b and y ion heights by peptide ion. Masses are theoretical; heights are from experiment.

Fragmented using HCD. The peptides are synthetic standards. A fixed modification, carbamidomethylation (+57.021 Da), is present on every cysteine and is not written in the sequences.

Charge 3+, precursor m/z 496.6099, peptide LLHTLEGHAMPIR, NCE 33
175.12[3633] "y1";
193.13[304] "y3²⁺";
227.18[837] "b2";
288.20[361] "y2";
362.70[1957] "y6²⁺";
364.23[1604] "b3";
385.26[7246] "y3";
391.21[2581] "y7²⁺";
451.25[1415] "b8²⁺";
455.73[1132] "y8²⁺";
465.28[545] "b4";
486.77[961] "b9²⁺";
512.27[1688] "y9²⁺";
516.30[5664] "y4";
562.80[4099] "y10²⁺";
578.37[228] "b5";
587.33[10000] "y5";
631.33[1770] "y11²⁺";
707.41[187] "b6";
724.39[988] "y6";
764.43[1115] "b7";
781.41[2727] "y7";
910.46[2891] "y8";
1023.54[2507] "y9";
1124.59[1632] "y10"

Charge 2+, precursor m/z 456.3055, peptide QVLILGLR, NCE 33
175.12[2842] "y1";
228.13[1029] "b2";
288.20[487] "y2";
341.22[619] "b3";
345.22[2856] "y3";
458.31[7539] "y4";
571.39[4841] "y5";
684.48[10000] "y6";
783.55[732] "y7"

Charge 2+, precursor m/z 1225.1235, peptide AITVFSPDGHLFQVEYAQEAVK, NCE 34
147.11[6138] "y1";
185.13[5342] "b2";
246.18[4373] "y2";
286.18[10000] "b3";
317.22[2976] "y3";
385.24[1992] "b4";
446.26[2209] "y4";
574.32[1589] "y5";
645.36[1318] "y6";
808.42[1788] "y7";
915.95[1366] "y16²⁺";
937.46[2917] "y8";
938.47[646] "b17²⁺";
959.47[1044] "y17²⁺";
1025.51[1805] "b10";
1036.53[2317] "y9";
1138.59[1224] "b11";
1164.59[1470] "y10";
1285.66[1070] "b12";
1311.66[3921] "y11";
1413.72[1190] "b13";
1424.74[1926] "y12";
1512.78[2230] "b14";
1618.82[1274] "y14";
1641.83[1777] "b15";
1830.90[2727] "y16";
1917.93[1666] "y17"

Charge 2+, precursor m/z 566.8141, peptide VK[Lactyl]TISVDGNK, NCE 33
147.11[1068] "y1";
261.16[659] "y2";
300.19[3752] "b2";
318.18[2654] "y3";
401.24[1504] "b3";
433.20[1897] "y4";
436.74[62] "b8²⁺";
517.28[857] "y9²⁺";
532.27[1110] "y5";
619.30[4495] "y6";
732.39[2954] "y7";
833.44[10000] "y8";
872.47[245] "b8";
1033.55[1426] "y9"

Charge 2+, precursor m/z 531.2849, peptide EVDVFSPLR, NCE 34
175.12[2179] "y1";
229.12[937] "b2";
288.20[958] "y2";
344.15[1412] "b3";
385.26[1658] "y3";
443.21[134] "b4";
472.29[4338] "y4";
619.36[10000] "y5";
718.42[2612] "y6";
833.45[7314] "y7";
932.52[175] "y8"

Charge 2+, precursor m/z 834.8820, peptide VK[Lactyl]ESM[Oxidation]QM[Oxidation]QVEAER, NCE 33
175.12[10000] "y1";
300.19[3018] "b2";
304.16[2151] "y2";
375.20[1611] "y3";
429.23[745] "b3";
504.24[1708] "y4";
603.31[786] "y5";
731.37[731] "y6";
791.36[1541] "b6";
878.40[765] "y7"

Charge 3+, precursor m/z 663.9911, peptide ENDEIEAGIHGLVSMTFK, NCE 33
147.11[10000] "y1";
244.09[753] "b2";
294.18[2358] "y2";
359.12[786] "b3";
395.23[1085] "y3";
510.27[4668] "y9²⁺";
526.27[750] "y4";
566.81[348] "y10²⁺";
595.32[1921] "y11²⁺";
613.30[2198] "y5";
630.84[4192] "y12²⁺";
695.36[4148] "y13²⁺";
712.37[1362] "y6";
751.91[2419] "y14²⁺";
801.33[1077] "b7";
825.45[549] "y7";
848.90[753] "b16²⁺";
873.94[495] "y16²⁺";
882.48[5361] "y8";
1019.53[4053] "y9";
1189.64[447] "y11";
1260.68[787] "y12";
1389.72[518] "y13"

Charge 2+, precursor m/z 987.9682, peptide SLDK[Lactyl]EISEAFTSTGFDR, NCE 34
175.12[10000] "y1";
201.12[3716] "b2";
316.15[5093] "b3";
494.24[1151] "y4";
516.27[1591] "b4";
595.28[2068] "y5";
645.31[2015] "b5";
682.32[1774] "y6";
783.36[2646] "y7";
930.43[3284] "y8";
1001.47[3096] "y9";
1130.51[2242] "y10";
1217.54[5967] "y11"

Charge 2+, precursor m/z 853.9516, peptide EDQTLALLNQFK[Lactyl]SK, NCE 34
147.11[3770] "y1";
234.14[4219] "y2";
245.08[1069] "b2";
373.14[2690] "b3";
434.26[6255] "y3";
474.18[2534] "b4";
581.33[5381] "y4";
658.30[999] "b6";
709.39[2469] "y5";
823.43[7773] "y6";
936.51[8252] "y7";
1049.60[8398] "y8";
1120.64[10000] "y9";
1233.72[3230] "y10"

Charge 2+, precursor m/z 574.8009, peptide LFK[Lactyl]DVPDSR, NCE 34
175.12[1168] "y1";
261.16[978] "b2";
262.15[10000] "y2";
377.18[367] "y3";
444.72[732] "y7²⁺";
461.28[1196] "b3";
474.23[6045] "y4";
518.26[748] "y8²⁺";
573.30[6313] "y5";
576.30[739] "b4";
675.37[218] "b5";
688.33[8887] "y6";
888.44[8135] "y7";
1035.51[1349] "y8"

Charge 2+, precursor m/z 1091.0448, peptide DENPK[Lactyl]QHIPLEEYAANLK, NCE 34
147.11[2384] "y1";
245.08[1377] "b2";
260.20[2482] "y2";
359.12[1401] "b3";
374.24[1436] "y3";
445.28[1658] "y4";
516.31[1721] "y5";
656.29[987] "b5";
679.38[799] "y6";
808.42[1427] "y7";
911.99[1998] "y15²⁺";
921.41[4707] "b7";
1034.49[4678] "b8";
1131.54[815] "b9";
1147.60[10000] "y10";
1260.68[1813] "y11";
1397.74[2681] "y12"

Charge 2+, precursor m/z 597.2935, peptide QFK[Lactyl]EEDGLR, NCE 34
175.12[10000] "y1";
276.13[1048] "b2";
288.20[1584] "y2";
345.22[6885] "y3";
459.73[922] "y7²⁺";
460.25[2438] "y4";
589.29[7852] "y5";
718.34[9238] "y6";
918.45[5640] "y7"

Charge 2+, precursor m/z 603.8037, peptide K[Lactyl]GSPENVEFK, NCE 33
147.11[2380] "y1";
258.14[6489] "b2";
286.14[130] "b5²⁺";
294.18[3657] "y2";
343.16[569] "b6²⁺";
345.18[8506] "b3";
392.70[72] "b7²⁺";
423.22[1951] "y3";
431.72[1583] "y7²⁺";
442.23[84] "b4";
475.23[270] "y8²⁺";
522.29[1045] "y4";
571.27[312] "b5";
636.34[1989] "y5";
685.32[776] "b6";
765.38[1399] "y6";
784.38[409] "b7";
862.43[10000] "y7";
913.43[408] "b8";
949.46[4285] "y8";
1006.48[6016] "y9";
1060.49[94] "b9"

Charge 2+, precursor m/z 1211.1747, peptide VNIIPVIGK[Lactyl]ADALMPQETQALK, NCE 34
147.11[280] "y1";
214.12[10000] "b2";
260.20[257] "y2";
327.20[7129] "b3";
331.23[266] "y3";
440.29[710] "b4";
459.29[405] "y4";
537.34[224] "b5";
560.34[928] "y5";
636.41[538] "b6";
689.38[341] "y6";
749.49[161] "b7";
817.44[128] "y7";
914.49[7241] "y8";
991.53[319] "y18²⁺";
1006.63[81] "b9";
1045.53[2319] "y9";
1158.62[1047] "y10";
1229.66[1219] "y11";
1263.73[156] "b12";
1344.68[1237] "y12";
1415.72[1362] "y13";
1615.84[323] "y14";
1672.86[1648] "y15";
1785.94[557] "y16";
1982.06[1450] "y18"